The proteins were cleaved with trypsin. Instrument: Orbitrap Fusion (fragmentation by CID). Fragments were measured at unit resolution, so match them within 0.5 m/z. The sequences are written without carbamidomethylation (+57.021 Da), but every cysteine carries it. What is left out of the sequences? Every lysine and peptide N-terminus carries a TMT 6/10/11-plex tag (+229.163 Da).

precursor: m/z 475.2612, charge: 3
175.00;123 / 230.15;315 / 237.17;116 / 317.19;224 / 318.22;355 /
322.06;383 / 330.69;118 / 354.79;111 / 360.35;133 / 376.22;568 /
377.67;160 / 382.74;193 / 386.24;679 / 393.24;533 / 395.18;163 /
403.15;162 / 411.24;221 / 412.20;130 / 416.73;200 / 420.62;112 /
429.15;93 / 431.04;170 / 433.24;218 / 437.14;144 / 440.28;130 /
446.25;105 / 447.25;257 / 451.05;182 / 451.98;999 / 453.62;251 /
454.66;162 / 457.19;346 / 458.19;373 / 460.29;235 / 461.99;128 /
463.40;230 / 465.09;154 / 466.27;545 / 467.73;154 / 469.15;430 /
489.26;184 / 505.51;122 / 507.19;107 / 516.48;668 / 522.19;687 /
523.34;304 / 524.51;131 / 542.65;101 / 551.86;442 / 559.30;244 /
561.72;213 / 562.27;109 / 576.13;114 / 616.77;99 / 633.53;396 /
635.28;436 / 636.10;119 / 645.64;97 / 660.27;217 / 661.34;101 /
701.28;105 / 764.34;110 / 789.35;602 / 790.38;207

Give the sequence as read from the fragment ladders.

Precursor record: m/z 475.2612 | charge 3+ | neutral mass 1422.762 Da.

y series | from C-terminus | start H2O + H+ (19.018):
y1 175.00: +155.98 = R
y2 322.06: +147.06 = F
y3 393.24: +71.18 = A
y4 522.19: +128.95 = E
y5 635.28: +113.09 = L/I
y6 764.34: +129.06 = E
Interval from the last y ion to the full peptide (MH+): 659.43 = a gap (residues unknown)

Here is the b series, read from the N-terminus and starting from a proton (1.007):
b2 446.25: +445.24 = a gap consistent with D + T, or E + S, after taking off the terminal +229.16
b3 559.30: +113.05 = L/I
b4 660.27: +100.97 = T
b5 789.35: +129.08 = E

Combined: [445.24 Da]LTELEAFR. These steps give only the mass of each gap. Each L may be isoleucine.

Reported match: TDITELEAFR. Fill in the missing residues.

445.24 = [TMT6plex]-TD (calculated 445.238)
Its calculated mass is 1422.756 Da, and the precursor gives 1422.762.

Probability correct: 99%
Interpreted peaks: 175.00 -> y1, 322.06 -> y2, 393.24 -> y3, 522.19 -> y4, 635.28 -> y5, 318.22 -> y5^2, 764.34 -> y6, 382.74 -> y6^2, 433.24 -> y7^2, 446.25 -> b2, 559.30 -> b3, 660.27 -> b4, 789.35 -> b5, 395.18 -> b5^2, 451.98 -> b6^2, 516.48 -> b7^2, 551.86 -> b8^2, 386.24 -> b5-H2O^2, 469.15 -> precursor-H2O^3, 523.34 -> y4+i, 636.10 -> y5+i, 661.34 -> b4+i, 790.38 -> b5+i